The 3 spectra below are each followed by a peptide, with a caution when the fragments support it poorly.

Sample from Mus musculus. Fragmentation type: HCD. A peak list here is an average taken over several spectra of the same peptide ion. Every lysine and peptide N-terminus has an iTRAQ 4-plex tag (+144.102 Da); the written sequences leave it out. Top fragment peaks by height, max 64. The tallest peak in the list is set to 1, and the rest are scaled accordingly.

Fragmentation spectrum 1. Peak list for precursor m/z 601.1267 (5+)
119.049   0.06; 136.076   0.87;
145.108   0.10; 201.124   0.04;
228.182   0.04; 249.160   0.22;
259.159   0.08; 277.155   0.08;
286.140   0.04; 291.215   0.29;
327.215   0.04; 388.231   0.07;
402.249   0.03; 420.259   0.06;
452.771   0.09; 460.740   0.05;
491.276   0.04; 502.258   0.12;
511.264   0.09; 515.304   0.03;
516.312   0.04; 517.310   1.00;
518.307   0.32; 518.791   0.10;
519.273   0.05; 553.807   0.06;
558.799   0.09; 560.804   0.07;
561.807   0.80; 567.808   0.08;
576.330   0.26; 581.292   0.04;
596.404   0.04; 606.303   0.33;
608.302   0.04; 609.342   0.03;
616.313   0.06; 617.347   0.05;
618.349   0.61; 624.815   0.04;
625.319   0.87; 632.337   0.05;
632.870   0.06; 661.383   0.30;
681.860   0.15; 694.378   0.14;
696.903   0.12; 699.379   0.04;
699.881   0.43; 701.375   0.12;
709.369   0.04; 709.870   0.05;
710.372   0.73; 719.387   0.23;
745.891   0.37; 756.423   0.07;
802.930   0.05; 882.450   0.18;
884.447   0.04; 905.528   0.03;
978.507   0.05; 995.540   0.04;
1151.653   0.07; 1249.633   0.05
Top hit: S[+79.9663]IRLPETIDLGALYLSMKDPEK
Confidence in the match: 99%
Runners-up: n/a
Mods: phosphorylation on S1 | Matched intensity: 87% | Bonds covered: 17 of 21
What each peak is: 291.215 [y1], 420.259 [y2], 517.310 [y3], 259.159 [y3++], 632.337 [y4], 452.771 [y5++], 561.807 [y7++], 618.349 [y8++], 699.881 [y9++], 756.423 [y10++], 581.292 [b3], 694.378 [b4], 460.740 [b6++], 511.264 [b7++], 567.808 [b8++], 1249.633 [b9], 625.319 [b9++], 681.860 [b10++], 710.372 [b11++], 745.891 [b12++], 402.249 [y2-H2O], 609.342 [y8-H2O++], 327.215 [b2-H3PO4], 596.404 [b4-H3PO4], 502.258 [b7-H2O++], 558.799 [b8-H2O++], 1151.653 [b9-H3PO4], 576.330 [b9-H3PO4++], 616.313 [b9-H2O++], 632.870 [b10-H3PO4++], 661.383 [b11-H3PO4++], 696.903 [b12-H3PO4++], 201.124 [int LS], 249.160 [int LY-CO], 277.155 [int LY], 286.140 [int DLG], 388.231 [int KD], 491.276 [int SMK], 519.273 [int MKD], 606.303 [int SMKD], 136.076 [imm. Y], 145.108 [intact tag], 518.307 [y3 13C]

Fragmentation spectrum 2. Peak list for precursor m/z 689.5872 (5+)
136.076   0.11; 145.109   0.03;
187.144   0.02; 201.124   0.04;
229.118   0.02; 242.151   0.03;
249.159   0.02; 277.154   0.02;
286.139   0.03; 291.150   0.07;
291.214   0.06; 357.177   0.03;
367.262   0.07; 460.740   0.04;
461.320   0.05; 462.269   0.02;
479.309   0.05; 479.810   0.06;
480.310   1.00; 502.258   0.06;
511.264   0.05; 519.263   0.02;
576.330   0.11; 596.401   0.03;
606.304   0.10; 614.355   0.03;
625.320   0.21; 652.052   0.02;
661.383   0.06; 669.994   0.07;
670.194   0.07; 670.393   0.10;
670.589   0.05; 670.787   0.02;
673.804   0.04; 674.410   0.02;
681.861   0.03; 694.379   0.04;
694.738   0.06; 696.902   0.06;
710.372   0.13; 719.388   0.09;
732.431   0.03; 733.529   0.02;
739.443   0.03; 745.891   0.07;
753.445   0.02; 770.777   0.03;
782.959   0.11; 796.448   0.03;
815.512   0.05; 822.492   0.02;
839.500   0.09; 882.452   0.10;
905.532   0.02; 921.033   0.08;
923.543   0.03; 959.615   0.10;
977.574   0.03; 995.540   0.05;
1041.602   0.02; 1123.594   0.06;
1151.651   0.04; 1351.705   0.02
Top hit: S[+79.9663]IRLPETIDLGALYLSMKDPEKGIK
Confidence in the match: 98%
Runners-up: n/a
Mods: phosphorylation on S1 | Matched intensity: 84% | Bonds covered: 17 of 24
What each peak is: 291.214 [y1], 461.320 [y3], 367.262 [y4++], 959.615 [y6], 480.310 [y6++], 739.443 [y9++], 782.959 [y10++], 839.500 [y11++], 921.033 [y12++], 614.355 [y12+++], 977.574 [y13++], 652.052 [y13+++], 1041.602 [y15++], 694.738 [y15+++], 732.431 [y16+++], 770.777 [y17+++], 291.150 [b3++], 694.379 [b4], 460.740 [b6++], 511.264 [b7++], 625.320 [b9++], 681.861 [b10++], 710.372 [b11++], 745.891 [b12++], 596.401 [b4-H3PO4], 822.492 [b6-H3PO4], 923.543 [b7-H3PO4], 502.258 [b7-H2O++], 1151.651 [b9-H3PO4], 576.330 [b9-H3PO4++], 661.383 [b11-H3PO4++], 696.902 [b12-H3PO4++], 753.445 [b13-H3PO4++], 669.994 [precursor-H3PO4^5], 201.124 [int LS], 229.118 [int ID], 242.151 [int LGA], 249.159 [int LY-CO], 277.154 [int LY], 286.139 [int DLG], 357.177 [int DLGA], 606.304 [int SMKD], 136.076 [imm. Y], 145.109 [intact tag], 670.194 [precursor-H3PO4^5 13C], 670.393 [precursor-H3PO4^5 13C2], 670.589 [precursor-H3PO4^5 13C3]

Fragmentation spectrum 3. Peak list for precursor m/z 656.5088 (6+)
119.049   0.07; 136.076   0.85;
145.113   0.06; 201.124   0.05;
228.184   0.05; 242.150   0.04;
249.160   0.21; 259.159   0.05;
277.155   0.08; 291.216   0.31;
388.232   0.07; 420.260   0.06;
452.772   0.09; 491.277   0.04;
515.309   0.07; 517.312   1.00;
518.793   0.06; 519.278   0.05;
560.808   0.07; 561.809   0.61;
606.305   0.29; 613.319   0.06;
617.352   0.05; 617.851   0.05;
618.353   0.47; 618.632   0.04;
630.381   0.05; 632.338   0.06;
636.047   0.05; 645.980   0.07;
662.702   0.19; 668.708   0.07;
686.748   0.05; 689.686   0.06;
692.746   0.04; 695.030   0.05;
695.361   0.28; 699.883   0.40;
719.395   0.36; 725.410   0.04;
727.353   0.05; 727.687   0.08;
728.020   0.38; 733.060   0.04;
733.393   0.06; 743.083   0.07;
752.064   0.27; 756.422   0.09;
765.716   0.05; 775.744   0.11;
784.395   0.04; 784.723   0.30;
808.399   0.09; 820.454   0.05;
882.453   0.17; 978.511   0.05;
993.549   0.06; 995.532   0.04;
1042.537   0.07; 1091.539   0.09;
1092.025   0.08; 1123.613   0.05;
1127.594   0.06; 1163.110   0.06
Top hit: KS[+79.9663]T[+79.9663]RRS[+79.9663]IRLPETIDLGALYLSMKDPEK
Confidence in the match: 40%
Runners-up: KS[+79.9663]TRRS[+79.9663]IRLPET[+79.9663]IDLGALYLSMKDPEK [30%]; KST[+79.9663]RRS[+79.9663]IRLPET[+79.9663]IDLGALYLSMKDPEK [15%]; KS[+79.9663]T[+79.9663]RRSIRLPET[+79.9663]IDLGALYLSMKDPEK [10%]
The site of the modification is ambiguous.
What each peak is (top candidate): 291.216 [y1], 420.260 [y2], 517.312 [y3], 259.159 [y3++], 632.338 [y4], 452.772 [y5++], 561.809 [y7++], 618.353 [y8++], 699.883 [y9++], 756.422 [y10++], 820.454 [y12++], 689.686 [b13+++], 1091.539 [b14++], 728.020 [b14+++], 765.716 [b15+++], 784.723 [b16+++], 808.399 [b17+++], 1042.537 [b14-H3PO4++], 1127.594 [b16-H3PO4++], 1163.110 [b17-H3PO4++], 201.124 [int LS], 242.150 [int LGA], 249.160 [int LY-CO], 277.155 [int LY], 388.232 [int KD], 491.277 [int SMK], 519.278 [int MKD], 606.305 [int SMKD], 136.076 [imm. Y], 145.113 [intact tag], 1092.025 [b14++ 13C]